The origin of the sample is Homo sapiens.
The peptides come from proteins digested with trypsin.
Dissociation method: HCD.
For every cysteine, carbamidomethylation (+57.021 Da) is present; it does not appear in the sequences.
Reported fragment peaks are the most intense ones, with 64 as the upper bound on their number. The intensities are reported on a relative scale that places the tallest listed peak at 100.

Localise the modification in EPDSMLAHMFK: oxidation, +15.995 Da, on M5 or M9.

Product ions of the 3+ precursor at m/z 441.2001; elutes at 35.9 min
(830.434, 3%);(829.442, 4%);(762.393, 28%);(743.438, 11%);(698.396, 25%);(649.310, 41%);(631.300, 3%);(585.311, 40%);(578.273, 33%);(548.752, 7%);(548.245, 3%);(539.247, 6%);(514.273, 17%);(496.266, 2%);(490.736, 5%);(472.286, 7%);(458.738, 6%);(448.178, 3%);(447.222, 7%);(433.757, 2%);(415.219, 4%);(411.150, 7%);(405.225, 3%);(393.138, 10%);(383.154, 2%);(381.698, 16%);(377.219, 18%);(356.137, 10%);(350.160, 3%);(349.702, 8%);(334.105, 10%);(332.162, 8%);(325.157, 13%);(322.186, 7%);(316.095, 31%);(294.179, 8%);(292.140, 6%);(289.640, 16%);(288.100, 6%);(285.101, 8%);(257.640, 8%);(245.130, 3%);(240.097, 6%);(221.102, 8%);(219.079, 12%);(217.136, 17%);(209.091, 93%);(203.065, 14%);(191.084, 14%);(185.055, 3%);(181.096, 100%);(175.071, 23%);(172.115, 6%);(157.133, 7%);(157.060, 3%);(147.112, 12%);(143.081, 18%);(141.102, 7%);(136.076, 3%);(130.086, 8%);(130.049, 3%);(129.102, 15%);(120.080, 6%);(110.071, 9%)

Position of the modification: M9. Written out: EPDSMLAHM[Oxidation]FK. Modification at M9 explains y4 at 578.273, y5 at 649.310 and y6 at 762.393; modification at M5 does not.

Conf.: almost certain
Fragment ions: 147.112: y1, 294.179: y2, 578.273: y4, 289.640: y4^2+, 649.310: y5, 325.157: y5^2+, 762.393: y6, 381.698: y6^2+, 447.222: y7^2+, 490.736: y8^2+, 548.245: y9^2+, 129.102: y1-H2O, 130.086: y1-NH3, 377.219: y3-CH4SO, 514.273: y4-CH4SO, 257.640: y4-CH4SO^2+, 585.311: y5-CH4SO, 698.396: y6-CH4SO, 349.702: y6-CH4SO^2+, 415.219: y7-CH4SO^2+, 458.738: y8-CH4SO^2+, 539.247: y9-H2O^2+, 209.091: b2-H2O, 411.150: b4-H2O, 316.095: int DSM-H2O, 322.186: int LAH, 332.162: int SML, 334.105: int DSM, 356.137: int AHM[Oxidation], 110.071: immonium H, 120.080: immonium F